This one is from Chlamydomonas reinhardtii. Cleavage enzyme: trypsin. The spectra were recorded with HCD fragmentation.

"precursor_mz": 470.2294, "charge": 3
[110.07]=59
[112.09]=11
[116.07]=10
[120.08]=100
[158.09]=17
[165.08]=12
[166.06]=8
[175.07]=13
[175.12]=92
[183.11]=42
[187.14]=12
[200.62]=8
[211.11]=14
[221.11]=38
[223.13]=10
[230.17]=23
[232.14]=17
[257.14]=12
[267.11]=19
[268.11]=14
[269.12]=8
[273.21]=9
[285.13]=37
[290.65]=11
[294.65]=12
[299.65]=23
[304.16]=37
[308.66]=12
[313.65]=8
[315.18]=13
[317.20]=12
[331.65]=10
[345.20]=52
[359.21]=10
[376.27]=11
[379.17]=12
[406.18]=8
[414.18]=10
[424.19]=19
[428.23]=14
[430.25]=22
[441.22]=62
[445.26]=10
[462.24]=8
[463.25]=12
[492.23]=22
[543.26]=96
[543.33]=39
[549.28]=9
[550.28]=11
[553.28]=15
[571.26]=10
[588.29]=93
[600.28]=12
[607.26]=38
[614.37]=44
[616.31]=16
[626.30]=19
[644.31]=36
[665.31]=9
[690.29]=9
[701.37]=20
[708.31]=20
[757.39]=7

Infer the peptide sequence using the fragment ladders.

Given a precursor m/z of 470.2294 and a charge of 3+, the neutral mass equals 1407.666 Da.

From the C-terminus, the y series, with water plus one proton (19.018) as its origin:
y1 175.12: +156.10 = R
y2 304.16: +129.04 = E
y3 441.22: +137.06 = H
y4 588.29: +147.07 = F
y5 701.37: +113.08 = L/I
From the last y ion to the whole peptide (MH+): 707.30 = a gap, left open

The b series is read from the N-terminus and starts from a proton (1.007):
b1 345.20: +344.19 = D with the terminal +229.16
b2 492.23: +147.03 = M(+15.99)
b3 607.26: +115.03 = D
b4 708.31: +101.05 = T

The matching peptide is (tmt)-DM(ox)DTLFHER; 1407.666 Da is its calculated mass. These steps cannot tell L from I.

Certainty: 99%
Ions assigned: 110.07 [H immonium], 112.09 [R-17 immonium], 120.08 [F immonium], 158.09 [y1-17], 175.12 [y1], 221.11 [y3^2], 230.17 [tag ion], 257.14 [int. FH-28], 267.11 [int. HE], 285.13 [int. FH], 294.65 [y4^2], 304.16 [y2], 317.20 [a1], 345.20 [b1], 414.18 [int. FHE], 424.19 [y3-17], 428.23 [b2-64], 441.22 [y3], 492.23 [b2], 543.26 [b3-64], 571.26 [y4-17], 588.29 [y4], 607.26 [b3], 644.31 [b4-64], 690.29 [b4-18], 701.37 [y5], 708.31 [b4], 757.39 [b5-64]